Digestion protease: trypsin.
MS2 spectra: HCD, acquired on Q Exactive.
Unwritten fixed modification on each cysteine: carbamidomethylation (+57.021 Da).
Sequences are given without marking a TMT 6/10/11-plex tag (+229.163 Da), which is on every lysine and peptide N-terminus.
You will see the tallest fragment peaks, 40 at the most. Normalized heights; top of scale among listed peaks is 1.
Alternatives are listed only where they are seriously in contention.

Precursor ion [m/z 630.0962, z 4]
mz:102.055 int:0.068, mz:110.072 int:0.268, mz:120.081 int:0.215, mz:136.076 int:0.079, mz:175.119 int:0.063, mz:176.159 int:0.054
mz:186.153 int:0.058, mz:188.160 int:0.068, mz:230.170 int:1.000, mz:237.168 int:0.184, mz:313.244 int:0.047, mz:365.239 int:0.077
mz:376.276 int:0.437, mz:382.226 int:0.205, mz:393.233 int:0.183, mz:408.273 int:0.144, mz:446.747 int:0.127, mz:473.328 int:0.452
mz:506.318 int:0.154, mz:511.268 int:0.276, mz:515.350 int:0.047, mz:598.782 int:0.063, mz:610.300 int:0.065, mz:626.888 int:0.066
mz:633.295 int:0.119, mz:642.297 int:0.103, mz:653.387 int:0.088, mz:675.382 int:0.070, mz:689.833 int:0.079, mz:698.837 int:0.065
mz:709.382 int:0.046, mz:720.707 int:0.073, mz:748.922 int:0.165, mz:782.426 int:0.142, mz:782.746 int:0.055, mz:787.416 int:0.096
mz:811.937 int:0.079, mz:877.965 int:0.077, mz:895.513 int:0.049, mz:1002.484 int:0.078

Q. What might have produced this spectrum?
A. YLFELKEDEEACRK
Confidence: almost certain

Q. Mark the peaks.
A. 102.055 Imm-E, 120.081 Imm-F, 136.076 Imm-Y, 230.170 tag ion, 365.239 a1, 376.276 y1, 382.226 y4^2, 393.233 b1, 446.747 y5^2, 506.318 b2, 511.268 y6^2, 515.350 y2-NH3, 626.888 b6^2, 653.387 b3, 675.382 y3-NH3, 748.922 b8^2, 782.426 b4, 811.937 y9^2, 877.965 b10^2, 895.513 b5

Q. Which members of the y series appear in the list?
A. y1, y4, y5, y6 and y9.

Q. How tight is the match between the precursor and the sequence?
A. That is an error of +0.1 ppm, since the calculated m/z is 630.0961.

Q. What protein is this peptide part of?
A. NAD(P)H pyrophosphatase NUDT13, mitochondrial (Nudt13, Q8JZU0), residues 29 to 42.